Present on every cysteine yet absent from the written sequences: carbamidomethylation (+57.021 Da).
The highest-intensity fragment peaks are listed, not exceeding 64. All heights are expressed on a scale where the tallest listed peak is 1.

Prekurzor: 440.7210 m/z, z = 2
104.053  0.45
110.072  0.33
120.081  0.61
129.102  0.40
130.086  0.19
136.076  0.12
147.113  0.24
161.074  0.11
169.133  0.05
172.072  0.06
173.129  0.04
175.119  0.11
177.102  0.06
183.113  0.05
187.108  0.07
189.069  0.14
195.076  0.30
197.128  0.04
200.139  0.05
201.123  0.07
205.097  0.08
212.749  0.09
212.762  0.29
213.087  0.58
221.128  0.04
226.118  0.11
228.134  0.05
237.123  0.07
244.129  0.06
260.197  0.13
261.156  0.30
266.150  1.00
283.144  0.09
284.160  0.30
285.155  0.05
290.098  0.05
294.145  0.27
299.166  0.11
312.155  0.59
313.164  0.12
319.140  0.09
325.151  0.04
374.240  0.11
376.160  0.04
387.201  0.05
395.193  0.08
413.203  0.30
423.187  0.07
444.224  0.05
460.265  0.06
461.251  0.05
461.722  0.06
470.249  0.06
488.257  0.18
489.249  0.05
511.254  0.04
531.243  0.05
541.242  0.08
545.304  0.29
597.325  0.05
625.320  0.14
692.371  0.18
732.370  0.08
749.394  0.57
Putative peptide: MGFGNLNK - firm, 99%
Intensity explained: 37%; Backbone bonds with an ion: 6 of 7; Precursor neutral mass: 879.427 Da; Order not fixed by the main ion series: G4-N5
Matched peaks: 104.053 -> immonium M, 120.081 -> immonium F, 129.102 -> y1-H2O, 130.086 -> y1-NH3, 147.113 -> y1, 161.074 -> a2, 189.069 -> b2, 244.129 -> y2-NH3, 261.156 -> y2, 285.155 -> int GNL, 319.140 -> int FGN, 374.240 -> y3, 376.160 -> int GFGN, 545.304 -> y5, 692.371 -> y6, 732.370 -> y7-NH3, 749.394 -> y7

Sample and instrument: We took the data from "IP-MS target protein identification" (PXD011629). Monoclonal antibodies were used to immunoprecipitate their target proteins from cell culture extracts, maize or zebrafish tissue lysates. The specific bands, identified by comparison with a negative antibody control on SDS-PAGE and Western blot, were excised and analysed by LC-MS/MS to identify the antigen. Conditions of this sample: material: SDS-PAGE gel band of immunoprecipitate; treatment: immunoprecipitation with monoclonal antibody; extract: antibody pull-down, in-gel digest. Protein cleavage by trypsin. Acquired with HCD fragmentation.